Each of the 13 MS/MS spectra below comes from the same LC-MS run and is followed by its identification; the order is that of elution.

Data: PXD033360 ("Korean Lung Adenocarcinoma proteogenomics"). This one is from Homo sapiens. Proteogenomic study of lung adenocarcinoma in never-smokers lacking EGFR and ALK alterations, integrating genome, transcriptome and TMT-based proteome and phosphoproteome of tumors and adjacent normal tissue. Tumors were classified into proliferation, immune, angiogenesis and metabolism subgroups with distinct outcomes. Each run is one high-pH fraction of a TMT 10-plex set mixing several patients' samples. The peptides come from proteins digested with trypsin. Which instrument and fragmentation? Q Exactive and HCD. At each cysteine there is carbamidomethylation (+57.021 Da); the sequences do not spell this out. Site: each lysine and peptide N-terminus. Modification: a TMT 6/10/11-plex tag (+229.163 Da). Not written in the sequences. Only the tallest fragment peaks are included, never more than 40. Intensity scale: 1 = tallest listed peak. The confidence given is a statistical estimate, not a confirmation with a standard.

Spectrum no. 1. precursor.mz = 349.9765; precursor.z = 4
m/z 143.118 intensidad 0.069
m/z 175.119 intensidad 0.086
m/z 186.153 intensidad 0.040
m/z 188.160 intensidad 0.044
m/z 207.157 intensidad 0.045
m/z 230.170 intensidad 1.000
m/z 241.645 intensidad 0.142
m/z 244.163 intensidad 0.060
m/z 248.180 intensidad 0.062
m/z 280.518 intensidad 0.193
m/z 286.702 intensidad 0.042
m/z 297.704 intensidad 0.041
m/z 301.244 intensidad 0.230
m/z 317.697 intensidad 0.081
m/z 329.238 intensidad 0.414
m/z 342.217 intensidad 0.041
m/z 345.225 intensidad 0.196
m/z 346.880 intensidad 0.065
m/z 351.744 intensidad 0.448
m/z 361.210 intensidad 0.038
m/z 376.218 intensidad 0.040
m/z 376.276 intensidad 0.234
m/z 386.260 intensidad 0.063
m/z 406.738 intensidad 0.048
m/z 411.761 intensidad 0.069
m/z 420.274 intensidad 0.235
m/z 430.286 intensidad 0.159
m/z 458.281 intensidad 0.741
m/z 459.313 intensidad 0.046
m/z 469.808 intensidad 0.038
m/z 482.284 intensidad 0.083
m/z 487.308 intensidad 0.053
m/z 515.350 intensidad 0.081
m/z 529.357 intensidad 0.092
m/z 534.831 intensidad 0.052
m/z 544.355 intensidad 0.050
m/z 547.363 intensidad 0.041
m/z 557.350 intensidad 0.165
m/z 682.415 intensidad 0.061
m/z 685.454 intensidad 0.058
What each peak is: [(376.276, "y(1)+"), (351.744, "y(4)++"), (420.274, "y(5)++"), (280.518, "y(5)+++"), (469.808, "y(6)++"), (329.238, "b(1)+"), (458.281, "b(2)+"), (557.350, "b(3)+"), (376.218, "b(5)++"), (515.350, "y(2)-NH3+"), (685.454, "y(4)-NH3+"), (411.761, "y(5)-NH3++"), (301.244, "a(1)+"), (430.286, "a(2)+"), (529.357, "a(3)+"), (345.225, "prec-H2O++++"), (230.170, "intact tag")]
Call: VEVHGLRK isolated at M+1 (confident)
Theoretical neutral mass: 1394.8764 Da
Backbone bonds with an ion: 6 of 7

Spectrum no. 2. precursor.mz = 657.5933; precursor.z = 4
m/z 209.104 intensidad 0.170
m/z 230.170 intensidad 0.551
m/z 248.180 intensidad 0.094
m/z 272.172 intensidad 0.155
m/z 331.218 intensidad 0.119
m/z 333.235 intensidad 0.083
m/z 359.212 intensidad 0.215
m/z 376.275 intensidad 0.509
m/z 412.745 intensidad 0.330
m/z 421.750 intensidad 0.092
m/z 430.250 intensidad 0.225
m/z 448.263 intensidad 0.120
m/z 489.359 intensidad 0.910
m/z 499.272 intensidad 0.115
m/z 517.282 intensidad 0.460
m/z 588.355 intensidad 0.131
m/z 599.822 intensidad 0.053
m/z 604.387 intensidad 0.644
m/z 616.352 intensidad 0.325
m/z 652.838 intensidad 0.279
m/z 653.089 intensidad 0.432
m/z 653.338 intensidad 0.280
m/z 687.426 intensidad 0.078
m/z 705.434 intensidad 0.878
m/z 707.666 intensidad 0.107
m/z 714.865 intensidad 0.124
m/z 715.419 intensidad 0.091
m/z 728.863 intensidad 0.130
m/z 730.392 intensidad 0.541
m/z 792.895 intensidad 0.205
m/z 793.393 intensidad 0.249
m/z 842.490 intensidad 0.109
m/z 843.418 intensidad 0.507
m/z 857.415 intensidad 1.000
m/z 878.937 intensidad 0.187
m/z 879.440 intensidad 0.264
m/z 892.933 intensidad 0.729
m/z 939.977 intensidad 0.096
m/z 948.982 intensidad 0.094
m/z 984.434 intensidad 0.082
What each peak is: [(376.275, "y(1)+"), (489.359, "y(2)+"), (604.387, "y(3)+"), (705.434, "y(4)+"), (842.490, "y(5)+"), (421.750, "y(5)++"), (714.865, "y(10)++"), (948.982, "y(15)++"), (359.212, "b(1)+"), (430.250, "b(2)+"), (517.282, "b(3)+"), (616.352, "b(4)+"), (730.392, "b(5)+"), (599.822, "b(10)++"), (728.863, "b(12)++"), (792.895, "b(13)++"), (857.415, "b(14)++"), (892.933, "b(15)++"), (687.426, "y(4)-H2O+"), (412.745, "y(5)-H2O++"), (448.263, "y(6)-H2O++"), (939.977, "y(15)-H2O++"), (499.272, "b(3)-H2O+"), (331.218, "a(1)+"), (588.355, "a(4)+"), (652.838, "prec-H2O++++"), (653.089, "prec-NH3++++"), (209.104, "int AH"), (230.170, "intact tag"), (653.338, "prec-NH3++++ isotope"), (793.393, "b(13)++ isotope")]
Call: EASVNPSGAREEQEAHTDLK isolated at M+1 (confident)
Theoretical neutral mass: 2625.3400 Da
Backbone bonds with an ion: 14 of 19

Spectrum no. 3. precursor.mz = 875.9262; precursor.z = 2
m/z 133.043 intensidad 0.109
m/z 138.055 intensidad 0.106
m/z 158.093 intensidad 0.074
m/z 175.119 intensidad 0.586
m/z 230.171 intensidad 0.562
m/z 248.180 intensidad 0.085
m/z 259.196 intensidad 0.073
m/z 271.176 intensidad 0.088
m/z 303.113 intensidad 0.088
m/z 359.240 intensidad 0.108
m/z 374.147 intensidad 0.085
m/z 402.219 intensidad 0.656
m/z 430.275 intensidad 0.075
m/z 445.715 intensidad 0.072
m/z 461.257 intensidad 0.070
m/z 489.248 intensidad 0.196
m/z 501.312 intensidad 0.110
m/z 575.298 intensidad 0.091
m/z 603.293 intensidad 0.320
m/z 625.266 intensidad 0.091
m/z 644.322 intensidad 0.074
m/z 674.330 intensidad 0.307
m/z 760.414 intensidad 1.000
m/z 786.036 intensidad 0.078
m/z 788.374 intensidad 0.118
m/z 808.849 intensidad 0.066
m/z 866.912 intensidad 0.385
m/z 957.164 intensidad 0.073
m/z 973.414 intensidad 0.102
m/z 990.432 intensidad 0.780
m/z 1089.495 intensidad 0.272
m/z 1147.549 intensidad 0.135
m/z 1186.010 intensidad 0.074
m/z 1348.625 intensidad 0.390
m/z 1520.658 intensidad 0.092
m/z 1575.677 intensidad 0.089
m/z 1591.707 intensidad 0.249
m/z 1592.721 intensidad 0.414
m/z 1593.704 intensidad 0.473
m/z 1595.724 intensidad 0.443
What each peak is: [(175.119, "y(1)+"), (359.240, "y(3)+"), (430.275, "y(4)+"), (501.312, "y(5)+"), (760.414, "y(7)+"), (1147.549, "y(11)+"), (1348.625, "y(13)+"), (402.219, "b(2)+"), (489.248, "b(3)+"), (603.293, "b(4)+"), (674.330, "b(5)+"), (788.374, "b(6)+"), (990.432, "b(8)+"), (1089.495, "b(9)+"), (158.093, "y(1)-NH3+"), (271.176, "y(2)-NH3+"), (644.322, "y(6)-NH3+"), (973.414, "b(8)-NH3+"), (259.196, "a(1)+"), (461.257, "a(3)+"), (575.298, "a(4)+"), (866.912, "prec-NH3++"), (303.113, "int CAA"), (374.147, "int CAAA"), (133.043, "immonium C(cam)"), (230.171, "intact tag")]
Call: GDSNANSDVCAAALR isolated at M+1 (confident)
Theoretical neutral mass: 1748.8315 Da
Backbone bonds with an ion: 11 of 14

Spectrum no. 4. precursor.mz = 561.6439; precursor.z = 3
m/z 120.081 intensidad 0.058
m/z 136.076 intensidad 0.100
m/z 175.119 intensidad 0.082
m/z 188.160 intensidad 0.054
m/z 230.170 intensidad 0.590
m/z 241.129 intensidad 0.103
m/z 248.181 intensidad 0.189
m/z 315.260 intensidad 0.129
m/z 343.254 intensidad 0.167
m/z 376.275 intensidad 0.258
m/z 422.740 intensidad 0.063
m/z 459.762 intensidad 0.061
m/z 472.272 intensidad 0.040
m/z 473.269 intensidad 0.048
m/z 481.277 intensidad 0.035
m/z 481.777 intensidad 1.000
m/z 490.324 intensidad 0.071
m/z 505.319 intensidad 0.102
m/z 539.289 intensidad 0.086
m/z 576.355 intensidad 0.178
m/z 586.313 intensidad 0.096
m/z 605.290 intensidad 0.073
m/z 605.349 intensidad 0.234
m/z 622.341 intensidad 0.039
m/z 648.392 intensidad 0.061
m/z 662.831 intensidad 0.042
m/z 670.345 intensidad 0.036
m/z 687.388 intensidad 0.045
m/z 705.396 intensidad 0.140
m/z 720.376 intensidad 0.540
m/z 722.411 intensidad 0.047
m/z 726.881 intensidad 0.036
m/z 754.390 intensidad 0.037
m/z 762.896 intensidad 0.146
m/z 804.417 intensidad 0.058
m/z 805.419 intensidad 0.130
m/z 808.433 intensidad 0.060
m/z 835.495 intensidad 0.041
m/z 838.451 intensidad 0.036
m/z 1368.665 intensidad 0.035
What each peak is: [(376.275, "y(1)+"), (505.319, "y(2)+"), (576.355, "y(3)+"), (705.396, "y(4)+"), (481.777, "y(6)++"), (539.289, "y(7)++"), (343.254, "b(1)+"), (490.324, "b(2)+"), (605.349, "b(3)+"), (720.376, "b(4)+"), (687.388, "y(4)-H2O+"), (422.740, "y(5)-NH3++"), (315.260, "a(1)+"), (120.081, "immonium F"), (230.170, "intact tag")]
Call: LFDDTREAEK isolated at M+1 (confident)
Theoretical neutral mass: 1680.9088 Da
Backbone bonds with an ion: 8 of 9

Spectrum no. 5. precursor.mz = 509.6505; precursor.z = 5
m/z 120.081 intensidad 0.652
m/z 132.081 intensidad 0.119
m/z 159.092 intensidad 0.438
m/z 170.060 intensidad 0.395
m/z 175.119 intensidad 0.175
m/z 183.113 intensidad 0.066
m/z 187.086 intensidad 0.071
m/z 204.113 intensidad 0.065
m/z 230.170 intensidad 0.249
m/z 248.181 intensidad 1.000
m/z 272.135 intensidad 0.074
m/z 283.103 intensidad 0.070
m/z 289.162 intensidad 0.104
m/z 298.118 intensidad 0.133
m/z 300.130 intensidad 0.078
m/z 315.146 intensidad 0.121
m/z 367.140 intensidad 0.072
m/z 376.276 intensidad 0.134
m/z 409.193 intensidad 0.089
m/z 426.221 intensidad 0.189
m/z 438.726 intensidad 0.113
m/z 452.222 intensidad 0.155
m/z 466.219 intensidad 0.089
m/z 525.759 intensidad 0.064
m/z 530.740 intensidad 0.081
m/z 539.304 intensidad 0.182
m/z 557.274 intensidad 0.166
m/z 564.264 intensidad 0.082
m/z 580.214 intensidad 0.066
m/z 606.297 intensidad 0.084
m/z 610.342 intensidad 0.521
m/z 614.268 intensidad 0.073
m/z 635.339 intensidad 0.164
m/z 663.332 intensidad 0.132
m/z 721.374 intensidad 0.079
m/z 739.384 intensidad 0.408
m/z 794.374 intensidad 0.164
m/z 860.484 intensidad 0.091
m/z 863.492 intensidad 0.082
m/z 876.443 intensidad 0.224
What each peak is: [(175.119, "y(1)+"), (289.162, "y(2)+"), (426.221, "y(3)+"), (539.304, "y(4)+"), (610.342, "y(5)+"), (739.384, "y(6)+"), (876.443, "y(7)+"), (438.726, "y(7)++"), (272.135, "y(2)-NH3+"), (409.193, "y(3)-NH3+"), (721.374, "y(6)-H2O+"), (300.130, "int QGN"), (120.081, "immonium F"), (159.092, "immonium W"), (230.170, "intact tag")]
Call: WQQGNIFSCSVMHEALHNR isolated at M+1 (fairly confident)
Theoretical neutral mass: 2542.2161 Da
Backbone bonds with an ion: 7 of 18

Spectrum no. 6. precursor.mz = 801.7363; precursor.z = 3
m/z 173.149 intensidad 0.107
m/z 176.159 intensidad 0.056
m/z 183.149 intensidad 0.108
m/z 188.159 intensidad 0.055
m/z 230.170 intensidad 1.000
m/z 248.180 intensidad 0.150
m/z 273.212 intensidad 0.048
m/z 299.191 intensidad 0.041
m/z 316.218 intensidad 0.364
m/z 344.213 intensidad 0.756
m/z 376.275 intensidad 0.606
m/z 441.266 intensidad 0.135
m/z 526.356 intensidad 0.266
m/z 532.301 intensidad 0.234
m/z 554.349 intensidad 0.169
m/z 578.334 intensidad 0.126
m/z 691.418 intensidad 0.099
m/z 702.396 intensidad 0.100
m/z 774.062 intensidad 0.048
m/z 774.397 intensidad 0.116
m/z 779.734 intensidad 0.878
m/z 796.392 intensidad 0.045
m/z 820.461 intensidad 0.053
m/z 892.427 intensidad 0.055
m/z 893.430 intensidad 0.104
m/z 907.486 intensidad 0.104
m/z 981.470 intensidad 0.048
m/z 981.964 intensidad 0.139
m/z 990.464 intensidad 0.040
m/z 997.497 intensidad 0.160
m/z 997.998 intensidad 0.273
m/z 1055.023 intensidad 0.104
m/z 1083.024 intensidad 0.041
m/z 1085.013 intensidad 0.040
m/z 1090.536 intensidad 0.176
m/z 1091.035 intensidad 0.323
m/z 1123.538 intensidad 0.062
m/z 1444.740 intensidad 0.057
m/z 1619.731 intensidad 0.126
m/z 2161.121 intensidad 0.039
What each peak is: [(376.275, "y(1)+"), (578.334, "y(3)+"), (691.418, "y(4)+"), (820.461, "y(5)+"), (907.486, "y(6)+"), (532.301, "y(7)++"), (344.213, "b(1)+"), (441.266, "b(2)+"), (554.349, "b(3)+"), (316.218, "a(1)+"), (526.356, "a(3)+"), (779.734, "prec-CH4SO+++"), (230.170, "intact tag")]
Call: NPIM[+15.9949]SQCFDRSELSDK isolated at M+2 (confident)
Theoretical neutral mass: 2400.1819 Da
Backbone bonds with an ion: 9 of 15

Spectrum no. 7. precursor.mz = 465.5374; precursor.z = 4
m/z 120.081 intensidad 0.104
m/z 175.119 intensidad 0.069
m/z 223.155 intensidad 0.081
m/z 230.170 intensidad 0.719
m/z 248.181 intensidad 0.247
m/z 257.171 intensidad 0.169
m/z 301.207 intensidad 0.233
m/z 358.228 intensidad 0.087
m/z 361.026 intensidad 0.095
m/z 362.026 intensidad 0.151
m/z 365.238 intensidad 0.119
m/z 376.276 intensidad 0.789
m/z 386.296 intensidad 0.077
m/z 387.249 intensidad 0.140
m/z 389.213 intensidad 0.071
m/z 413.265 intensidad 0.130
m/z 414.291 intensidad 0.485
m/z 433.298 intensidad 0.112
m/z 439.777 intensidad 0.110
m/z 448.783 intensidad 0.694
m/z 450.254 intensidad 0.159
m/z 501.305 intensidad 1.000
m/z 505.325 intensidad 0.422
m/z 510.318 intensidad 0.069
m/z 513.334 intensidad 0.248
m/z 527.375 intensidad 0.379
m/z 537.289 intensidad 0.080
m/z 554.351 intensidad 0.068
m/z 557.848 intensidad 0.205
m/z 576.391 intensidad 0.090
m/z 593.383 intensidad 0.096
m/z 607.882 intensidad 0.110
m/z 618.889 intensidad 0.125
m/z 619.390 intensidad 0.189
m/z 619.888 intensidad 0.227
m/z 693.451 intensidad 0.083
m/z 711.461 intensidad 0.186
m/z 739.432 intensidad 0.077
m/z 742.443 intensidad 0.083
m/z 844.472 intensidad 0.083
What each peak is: [(376.276, "y(1)+"), (513.334, "y(2)+"), (257.171, "y(2)++"), (387.249, "b(3)++"), (501.305, "b(5)++"), (557.848, "b(6)++"), (230.170, "intact tag")]
Call: EGKLDIVMHK isolated at M+2 (confident)
Theoretical neutral mass: 1856.1162 Da
Backbone bonds with an ion: 5 of 9

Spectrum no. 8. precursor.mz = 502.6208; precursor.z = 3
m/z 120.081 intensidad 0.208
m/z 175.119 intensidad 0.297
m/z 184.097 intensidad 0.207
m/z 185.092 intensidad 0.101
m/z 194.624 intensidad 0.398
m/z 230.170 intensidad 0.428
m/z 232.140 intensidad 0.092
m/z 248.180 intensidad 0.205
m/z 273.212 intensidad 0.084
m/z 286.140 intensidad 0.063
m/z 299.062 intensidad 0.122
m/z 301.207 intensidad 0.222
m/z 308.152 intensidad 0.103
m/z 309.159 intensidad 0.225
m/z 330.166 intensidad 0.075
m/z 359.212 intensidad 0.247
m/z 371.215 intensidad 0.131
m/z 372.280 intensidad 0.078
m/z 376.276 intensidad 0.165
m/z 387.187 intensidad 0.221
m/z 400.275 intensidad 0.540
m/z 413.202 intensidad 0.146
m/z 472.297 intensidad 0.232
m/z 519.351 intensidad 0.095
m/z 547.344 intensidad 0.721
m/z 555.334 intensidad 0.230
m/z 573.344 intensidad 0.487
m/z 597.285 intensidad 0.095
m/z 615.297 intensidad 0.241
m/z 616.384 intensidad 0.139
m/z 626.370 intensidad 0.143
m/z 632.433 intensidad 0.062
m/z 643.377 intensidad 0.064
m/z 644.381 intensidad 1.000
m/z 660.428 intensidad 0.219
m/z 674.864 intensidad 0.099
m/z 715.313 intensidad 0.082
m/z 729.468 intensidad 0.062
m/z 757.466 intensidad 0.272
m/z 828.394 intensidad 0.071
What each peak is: [(175.119, "y(1)+"), (194.624, "y(3)++"), (309.159, "y(5)++"), (301.207, "b(1)+"), (400.275, "b(2)+"), (547.344, "b(3)+"), (660.428, "b(4)+"), (371.215, "y(3)-NH3+"), (715.313, "y(6)-NH3+"), (828.394, "y(7)-NH3+"), (273.212, "a(1)+"), (372.280, "a(2)+"), (519.351, "a(3)+"), (632.433, "a(4)+"), (120.081, "immonium F"), (230.170, "intact tag")]
Call: AVFILDNDGRR isolated at M+1 (confident)
Theoretical neutral mass: 1503.8361 Da
Backbone bonds with an ion: 7 of 10

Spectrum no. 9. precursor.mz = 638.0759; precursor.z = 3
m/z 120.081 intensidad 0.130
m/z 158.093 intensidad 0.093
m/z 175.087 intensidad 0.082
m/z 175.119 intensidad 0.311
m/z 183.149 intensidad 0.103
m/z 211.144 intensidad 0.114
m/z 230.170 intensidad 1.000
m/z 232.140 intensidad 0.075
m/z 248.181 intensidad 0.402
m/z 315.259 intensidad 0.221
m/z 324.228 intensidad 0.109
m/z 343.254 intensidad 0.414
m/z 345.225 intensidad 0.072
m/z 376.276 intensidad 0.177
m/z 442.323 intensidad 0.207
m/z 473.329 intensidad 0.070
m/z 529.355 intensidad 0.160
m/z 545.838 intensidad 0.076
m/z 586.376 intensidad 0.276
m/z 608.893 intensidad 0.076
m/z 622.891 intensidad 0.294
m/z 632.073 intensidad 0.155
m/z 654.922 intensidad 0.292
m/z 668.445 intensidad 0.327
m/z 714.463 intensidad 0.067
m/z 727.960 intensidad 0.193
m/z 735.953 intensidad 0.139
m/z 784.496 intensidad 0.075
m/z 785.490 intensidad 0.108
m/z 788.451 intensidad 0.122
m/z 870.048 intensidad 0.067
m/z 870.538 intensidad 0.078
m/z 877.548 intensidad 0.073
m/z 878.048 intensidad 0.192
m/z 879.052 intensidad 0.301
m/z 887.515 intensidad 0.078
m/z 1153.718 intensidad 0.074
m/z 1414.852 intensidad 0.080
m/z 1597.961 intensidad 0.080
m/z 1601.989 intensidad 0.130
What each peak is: [(175.119, "y(1)+"), (232.140, "y(2)+"), (345.225, "y(3)+"), (668.445, "y(6)+"), (735.953, "y(11)++"), (785.490, "y(12)++"), (343.254, "b(1)+"), (442.323, "b(2)+"), (529.355, "b(3)+"), (586.376, "b(4)+"), (788.451, "b(5)+"), (887.515, "b(6)+"), (622.891, "b(7)++"), (727.960, "b(9)++"), (784.496, "b(10)++"), (158.093, "y(1)-NH3+"), (315.259, "a(1)+"), (632.073, "prec-H2O+++"), (183.149, "int PI-CO"), (211.144, "int PI"), (324.228, "int PII"), (230.170, "intact tag")]
Call: LVSGW[+15.9949]VKPIIIGR (fairly confident)
Theoretical neutral mass: 1911.2075 Da
Backbone bonds with an ion: 11 of 12

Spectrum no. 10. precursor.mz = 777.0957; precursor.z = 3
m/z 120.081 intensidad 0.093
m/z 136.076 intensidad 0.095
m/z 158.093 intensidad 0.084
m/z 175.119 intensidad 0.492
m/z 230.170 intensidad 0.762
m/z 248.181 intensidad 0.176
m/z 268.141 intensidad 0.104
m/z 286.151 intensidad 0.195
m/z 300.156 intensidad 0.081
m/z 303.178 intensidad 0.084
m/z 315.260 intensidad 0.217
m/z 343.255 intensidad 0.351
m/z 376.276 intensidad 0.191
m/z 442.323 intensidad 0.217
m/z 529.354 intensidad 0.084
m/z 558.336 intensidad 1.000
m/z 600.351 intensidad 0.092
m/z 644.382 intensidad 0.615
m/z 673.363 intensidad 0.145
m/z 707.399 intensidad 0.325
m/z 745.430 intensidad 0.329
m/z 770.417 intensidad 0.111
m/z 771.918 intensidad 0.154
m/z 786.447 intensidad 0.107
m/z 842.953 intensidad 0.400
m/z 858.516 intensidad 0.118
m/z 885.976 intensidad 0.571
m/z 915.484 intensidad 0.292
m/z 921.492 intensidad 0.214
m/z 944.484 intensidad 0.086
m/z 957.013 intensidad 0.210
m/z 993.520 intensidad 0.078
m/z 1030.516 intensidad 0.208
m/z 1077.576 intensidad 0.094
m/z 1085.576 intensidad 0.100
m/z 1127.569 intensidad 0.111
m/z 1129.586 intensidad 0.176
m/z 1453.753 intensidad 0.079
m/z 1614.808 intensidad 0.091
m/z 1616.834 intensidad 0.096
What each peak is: [(175.119, "y(1)+"), (303.178, "y(2)+"), (558.336, "y(5)+"), (673.363, "y(6)+"), (786.447, "y(7)+"), (915.484, "y(8)+"), (1030.516, "y(9)+"), (1129.586, "y(10)+"), (842.953, "y(15)++"), (993.520, "y(18)++"), (343.255, "b(1)+"), (442.323, "b(2)+"), (529.354, "b(3)+"), (644.382, "b(4)+"), (745.430, "b(5)+"), (858.516, "b(6)+"), (600.351, "b(9)++"), (707.399, "b(11)++"), (771.918, "b(12)++"), (885.976, "b(14)++"), (921.492, "b(15)++"), (957.013, "b(16)++"), (1077.576, "b(18)++"), (158.093, "y(1)-NH3+"), (286.151, "y(2)-NH3+"), (315.260, "a(1)+"), (300.156, "int IDA"), (230.170, "intact tag")]
Call: LVSDTIGQRVDEIDAAIQR isolated at M+1 (confident)
Theoretical neutral mass: 2327.2648 Da
Backbone bonds with an ion: 16 of 18

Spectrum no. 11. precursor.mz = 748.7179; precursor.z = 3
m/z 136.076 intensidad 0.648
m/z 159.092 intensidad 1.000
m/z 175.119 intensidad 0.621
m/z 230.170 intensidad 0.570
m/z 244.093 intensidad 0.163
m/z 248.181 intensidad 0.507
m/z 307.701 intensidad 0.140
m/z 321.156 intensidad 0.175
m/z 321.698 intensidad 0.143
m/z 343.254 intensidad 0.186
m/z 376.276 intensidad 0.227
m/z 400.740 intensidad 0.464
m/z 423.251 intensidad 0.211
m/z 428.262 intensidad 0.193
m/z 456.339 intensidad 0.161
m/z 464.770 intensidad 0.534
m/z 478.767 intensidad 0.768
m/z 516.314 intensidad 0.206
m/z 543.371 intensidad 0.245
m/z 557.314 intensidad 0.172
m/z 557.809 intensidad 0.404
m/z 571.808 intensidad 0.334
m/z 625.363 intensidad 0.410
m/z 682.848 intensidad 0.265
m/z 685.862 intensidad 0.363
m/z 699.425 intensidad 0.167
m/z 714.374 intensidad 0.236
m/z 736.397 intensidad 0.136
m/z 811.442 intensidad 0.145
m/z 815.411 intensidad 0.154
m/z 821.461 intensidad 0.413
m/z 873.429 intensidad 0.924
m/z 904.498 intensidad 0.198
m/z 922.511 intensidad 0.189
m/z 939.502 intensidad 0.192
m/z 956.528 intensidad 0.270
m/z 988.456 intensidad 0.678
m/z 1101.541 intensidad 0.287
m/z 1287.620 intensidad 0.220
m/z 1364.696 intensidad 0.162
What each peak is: [(175.119, "y(1)+"), (873.429, "y(7)+"), (988.456, "y(8)+"), (1101.541, "y(9)+"), (1287.620, "y(10)+"), (321.698, "b(3)++"), (956.528, "b(5)+"), (478.767, "b(5)++"), (571.808, "b(6)++"), (685.862, "b(8)++"), (714.374, "b(9)++"), (815.411, "b(11)++"), (321.156, "y(2)-NH3+"), (625.363, "b(3)-NH3+"), (811.442, "b(4)-NH3+"), (939.502, "b(5)-NH3+"), (244.093, "int DGA"), (136.076, "immonium Y"), (159.092, "immonium W"), (230.170, "intact tag")]
Call: RQQWQWIDGAMYLYR isolated at M+1 (confident)
Theoretical neutral mass: 2242.1309 Da
Backbone bonds with an ion: 8 of 14

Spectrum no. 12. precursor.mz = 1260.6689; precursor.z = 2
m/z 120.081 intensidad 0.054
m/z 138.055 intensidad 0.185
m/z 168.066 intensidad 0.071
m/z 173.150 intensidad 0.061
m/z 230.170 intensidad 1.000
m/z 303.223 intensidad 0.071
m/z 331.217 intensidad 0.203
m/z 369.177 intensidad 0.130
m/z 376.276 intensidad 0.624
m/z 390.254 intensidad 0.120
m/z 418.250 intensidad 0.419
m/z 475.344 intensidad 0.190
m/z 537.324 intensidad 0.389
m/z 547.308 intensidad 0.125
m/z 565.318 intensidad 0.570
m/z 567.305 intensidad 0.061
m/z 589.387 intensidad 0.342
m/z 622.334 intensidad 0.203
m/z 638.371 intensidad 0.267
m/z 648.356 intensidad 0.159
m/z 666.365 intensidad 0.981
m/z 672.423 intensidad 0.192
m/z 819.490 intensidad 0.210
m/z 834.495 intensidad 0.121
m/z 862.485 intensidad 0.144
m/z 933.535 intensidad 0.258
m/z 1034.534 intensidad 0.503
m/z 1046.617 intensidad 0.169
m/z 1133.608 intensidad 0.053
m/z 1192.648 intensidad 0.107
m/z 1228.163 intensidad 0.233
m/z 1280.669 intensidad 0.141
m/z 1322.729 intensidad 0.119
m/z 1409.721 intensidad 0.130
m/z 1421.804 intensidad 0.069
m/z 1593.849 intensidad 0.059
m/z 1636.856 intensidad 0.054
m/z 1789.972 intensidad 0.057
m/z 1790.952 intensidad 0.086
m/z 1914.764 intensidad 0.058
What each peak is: [(376.276, "y(1)+"), (475.344, "y(2)+"), (589.387, "y(3)+"), (331.217, "b(1)+"), (418.250, "b(2)+"), (565.318, "b(3)+"), (666.365, "b(4)+"), (862.485, "b(6)+"), (1034.534, "b(8)+"), (1133.608, "b(9)+"), (1280.669, "b(10)+"), (1409.721, "b(11)+"), (1636.856, "b(13)+"), (672.423, "y(4)-CH4SO+"), (819.490, "y(5)-CH4SO+"), (933.535, "y(6)-CH4SO+"), (1046.617, "y(7)-CH4SO+"), (1322.729, "y(9)-CH4SO+"), (1421.804, "y(10)-CH4SO+"), (1593.849, "y(12)-CH4SO+"), (1789.972, "y(14)-CH4SO+"), (547.308, "b(3)-H2O+"), (648.356, "b(4)-H2O+"), (303.223, "a(1)+"), (390.254, "a(2)+"), (537.324, "a(3)+"), (638.371, "a(4)+"), (834.495, "a(6)+"), (1228.163, "prec-CH4SO++"), (369.177, "int PVGD"), (120.081, "immonium F"), (230.170, "intact tag")]
Call: TSFTPVGDVFELNFM[+15.9949]NVK isolated at M+1 (confident)
Theoretical neutral mass: 2518.3183 Da
Backbone bonds with an ion: 13 of 17

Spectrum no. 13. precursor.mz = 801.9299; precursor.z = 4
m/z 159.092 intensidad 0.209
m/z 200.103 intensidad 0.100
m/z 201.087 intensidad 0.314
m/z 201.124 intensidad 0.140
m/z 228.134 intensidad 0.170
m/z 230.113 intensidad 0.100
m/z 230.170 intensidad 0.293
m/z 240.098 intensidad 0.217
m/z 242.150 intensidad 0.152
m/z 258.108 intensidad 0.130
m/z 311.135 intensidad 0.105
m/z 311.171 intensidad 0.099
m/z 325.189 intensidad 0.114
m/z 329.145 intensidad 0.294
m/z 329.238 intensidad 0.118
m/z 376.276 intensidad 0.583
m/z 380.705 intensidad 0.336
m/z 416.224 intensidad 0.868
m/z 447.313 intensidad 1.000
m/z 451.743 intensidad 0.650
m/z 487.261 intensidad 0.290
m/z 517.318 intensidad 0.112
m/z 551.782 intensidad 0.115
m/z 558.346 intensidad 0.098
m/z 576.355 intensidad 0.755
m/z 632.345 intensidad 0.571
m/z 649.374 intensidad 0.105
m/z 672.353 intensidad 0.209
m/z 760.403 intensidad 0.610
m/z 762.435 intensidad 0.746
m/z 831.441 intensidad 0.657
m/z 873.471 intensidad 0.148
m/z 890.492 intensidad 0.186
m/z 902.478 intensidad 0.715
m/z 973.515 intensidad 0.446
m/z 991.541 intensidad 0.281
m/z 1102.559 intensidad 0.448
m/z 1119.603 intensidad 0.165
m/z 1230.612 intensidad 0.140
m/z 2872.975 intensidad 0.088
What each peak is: [(376.276, "y(1)+"), (447.313, "y(2)+"), (576.355, "y(3)+"), (762.435, "y(4)+"), (890.492, "y(5)+"), (991.541, "y(6)+"), (1119.603, "y(7)+"), (672.353, "y(22)++++"), (329.238, "b(1)+"), (517.318, "b(3)+"), (632.345, "b(4)+"), (760.403, "b(5)+"), (831.441, "b(6)+"), (902.478, "b(7)+"), (973.515, "b(8)+"), (1102.559, "b(9)+"), (1230.612, "b(10)+"), (558.346, "y(3)-H2O+"), (873.471, "y(5)-NH3+"), (200.103, "int QA"), (201.087, "int AE"), (201.124, "int LS"), (228.134, "int VQ"), (230.113, "int QT"), (240.098, "int EQ-H2O"), (242.150, "int QL"), (258.108, "int EQ"), (311.135, "int AEQ-H2O"), (329.145, "int AEQ"), (159.092, "immonium W"), (230.170, "intact tag")]
Call: VSTDQAAAEQLSLVQAELQTQWEAK isolated at M+2 (fairly confident)
Theoretical neutral mass: 3201.6923 Da
Backbone bonds with an ion: 16 of 24